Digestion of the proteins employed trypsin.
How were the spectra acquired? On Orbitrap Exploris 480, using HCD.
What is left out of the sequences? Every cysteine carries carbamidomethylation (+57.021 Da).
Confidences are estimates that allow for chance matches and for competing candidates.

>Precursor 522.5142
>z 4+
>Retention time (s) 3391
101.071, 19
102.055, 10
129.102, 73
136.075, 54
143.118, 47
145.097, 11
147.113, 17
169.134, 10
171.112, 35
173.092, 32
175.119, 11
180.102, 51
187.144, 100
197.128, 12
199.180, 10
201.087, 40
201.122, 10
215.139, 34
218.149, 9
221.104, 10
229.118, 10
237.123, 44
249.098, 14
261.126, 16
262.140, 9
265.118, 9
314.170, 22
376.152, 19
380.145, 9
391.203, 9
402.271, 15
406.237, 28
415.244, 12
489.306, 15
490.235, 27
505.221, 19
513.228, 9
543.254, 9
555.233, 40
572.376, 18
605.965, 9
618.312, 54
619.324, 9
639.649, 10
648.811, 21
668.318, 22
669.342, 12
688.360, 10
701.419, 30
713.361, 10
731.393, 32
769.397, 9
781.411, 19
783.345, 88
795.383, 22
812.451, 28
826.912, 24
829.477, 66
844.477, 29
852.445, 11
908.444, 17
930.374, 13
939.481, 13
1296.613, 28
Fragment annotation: 147.113 is y1 | 262.140 is y2 | 489.306 is y4 | 781.411 is y6 | 391.203 is y6²⁺ | 852.445 is y7 | 939.481 is y8 | 1296.613 is y11 | 648.811 is y11²⁺ | 769.397 is y13²⁺ | 826.912 is y14²⁺ | 908.444 is y15²⁺ | 605.965 is y15³⁺ | 639.649 is y16³⁺ | 171.112 is b2 | 129.102 is y1-H2O | 143.118 is a2 | 380.145 is internal-TYD | 102.055 is immonium E | 136.075 is immonium Y
Ranked matches:
- VATYDLKPEMSAYEVKDK: 99%
Modified residues: none | Elemental formula: C93H147N21O31S | Error: -0.7 ppm | Share of listed intensity explained: 29% | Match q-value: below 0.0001 | Precursor neutral mass: 2086.028 Da
Probably co-isolated: LM[Oxidation]DIGCYR (2+), giving 175.119 is y1 | 261.126 is b2 | 376.152 is b3 | 555.233 is y4 | 668.318 is y5 | 783.345 is y6 | 930.374 is y7